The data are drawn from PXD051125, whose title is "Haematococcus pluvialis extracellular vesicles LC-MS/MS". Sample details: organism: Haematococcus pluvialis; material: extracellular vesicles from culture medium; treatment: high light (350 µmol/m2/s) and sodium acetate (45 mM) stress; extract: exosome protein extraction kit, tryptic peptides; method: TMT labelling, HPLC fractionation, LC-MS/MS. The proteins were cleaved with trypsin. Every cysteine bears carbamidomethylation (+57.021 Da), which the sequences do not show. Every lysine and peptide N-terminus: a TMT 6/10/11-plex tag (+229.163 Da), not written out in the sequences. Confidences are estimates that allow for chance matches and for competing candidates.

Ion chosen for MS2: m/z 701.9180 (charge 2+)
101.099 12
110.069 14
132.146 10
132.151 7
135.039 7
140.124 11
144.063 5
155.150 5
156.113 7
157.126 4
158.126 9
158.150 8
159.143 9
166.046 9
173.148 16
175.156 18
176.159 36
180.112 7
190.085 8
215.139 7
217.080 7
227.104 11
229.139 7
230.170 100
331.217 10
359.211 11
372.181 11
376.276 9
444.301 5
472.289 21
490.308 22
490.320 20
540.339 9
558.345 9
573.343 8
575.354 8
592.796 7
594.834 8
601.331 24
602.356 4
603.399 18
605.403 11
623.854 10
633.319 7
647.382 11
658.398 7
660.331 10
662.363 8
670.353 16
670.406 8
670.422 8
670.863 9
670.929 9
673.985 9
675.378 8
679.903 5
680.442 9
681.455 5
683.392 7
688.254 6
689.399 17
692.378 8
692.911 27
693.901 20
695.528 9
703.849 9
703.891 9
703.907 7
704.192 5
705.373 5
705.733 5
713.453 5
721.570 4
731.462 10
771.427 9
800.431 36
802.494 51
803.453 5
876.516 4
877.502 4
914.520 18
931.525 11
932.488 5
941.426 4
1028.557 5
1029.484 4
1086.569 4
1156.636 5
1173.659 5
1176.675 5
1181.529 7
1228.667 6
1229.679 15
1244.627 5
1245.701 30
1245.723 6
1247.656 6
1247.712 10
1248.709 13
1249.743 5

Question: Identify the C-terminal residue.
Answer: Lysine, K.

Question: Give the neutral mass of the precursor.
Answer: Result 1401.821 Da; calc: (m/z − 1.00728) × 2.

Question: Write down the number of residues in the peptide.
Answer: 8 residues.

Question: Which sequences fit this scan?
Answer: ELEAQINK
Match probability: 99%

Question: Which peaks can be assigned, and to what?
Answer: whole tag 230.170, a1 331.217, b1 359.211, y1 376.276, a2 444.301, b2 472.289, y2 490.320, a3 573.343, b3 601.331, y3 603.399, precursor-18(2+) 692.911, y4 731.462, b5 800.431, y5 802.494, y6-17 914.520, y6 931.525

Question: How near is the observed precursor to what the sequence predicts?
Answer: Error in ppm: -1.3 (calculated m/z 701.9189).